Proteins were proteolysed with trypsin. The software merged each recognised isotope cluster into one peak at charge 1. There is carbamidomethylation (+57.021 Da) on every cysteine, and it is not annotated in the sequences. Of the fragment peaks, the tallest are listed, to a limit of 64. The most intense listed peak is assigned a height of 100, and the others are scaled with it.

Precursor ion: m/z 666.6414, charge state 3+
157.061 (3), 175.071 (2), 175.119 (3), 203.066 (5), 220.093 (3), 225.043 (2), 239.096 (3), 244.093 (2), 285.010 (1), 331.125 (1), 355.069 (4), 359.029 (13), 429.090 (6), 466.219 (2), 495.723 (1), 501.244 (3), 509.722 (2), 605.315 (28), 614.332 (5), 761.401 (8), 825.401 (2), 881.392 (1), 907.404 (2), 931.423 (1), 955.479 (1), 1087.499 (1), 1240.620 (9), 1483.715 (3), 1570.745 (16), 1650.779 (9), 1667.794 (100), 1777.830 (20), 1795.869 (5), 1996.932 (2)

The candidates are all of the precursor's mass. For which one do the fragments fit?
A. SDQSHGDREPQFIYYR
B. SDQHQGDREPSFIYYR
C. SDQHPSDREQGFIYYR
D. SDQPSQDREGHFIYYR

Result: D, SDQPSQDREGHFIYYR.

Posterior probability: 99%
Peak identities: 175.07 a_2 | 175.12 y_1 | 203.07 b_2 | 244.09 DQ internal | 331.13 b_3 | 501.24 y_3 | 614.33 y_4 | 761.40 y_5 | 825.40 y_13-H2O++ | 955.48 y_7 | 1240.62 y_9 | 1483.72 y_11 | 1570.75 y_12 | 1650.78 y_13-NH3 | 1667.79 y_13 | 1777.83 y_14-H2O | 1795.87 y_14